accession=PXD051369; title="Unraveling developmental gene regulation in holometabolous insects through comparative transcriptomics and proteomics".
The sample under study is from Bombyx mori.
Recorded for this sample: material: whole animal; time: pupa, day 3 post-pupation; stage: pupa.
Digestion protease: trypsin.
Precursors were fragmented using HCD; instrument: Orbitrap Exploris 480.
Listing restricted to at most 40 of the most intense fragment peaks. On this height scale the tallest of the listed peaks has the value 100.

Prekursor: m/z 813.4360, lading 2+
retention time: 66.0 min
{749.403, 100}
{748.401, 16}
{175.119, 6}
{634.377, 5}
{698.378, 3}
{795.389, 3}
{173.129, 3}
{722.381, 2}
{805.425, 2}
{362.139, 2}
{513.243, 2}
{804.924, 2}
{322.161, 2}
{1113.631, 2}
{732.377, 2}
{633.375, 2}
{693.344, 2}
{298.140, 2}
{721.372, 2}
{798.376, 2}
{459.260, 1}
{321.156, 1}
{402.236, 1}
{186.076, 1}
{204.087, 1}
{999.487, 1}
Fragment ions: 175.119 y1 | 1113.631 y11 | 513.243 b5 | 999.487 b11 | 804.924 p-NH3^2 | 805.425 p-NH3^2 13C
Likeliest peptide: RGPSDGTSAAVPLLER
Confidence: 0.60
Other possibilities: none close
Measured neutral mass: 1624.857 Da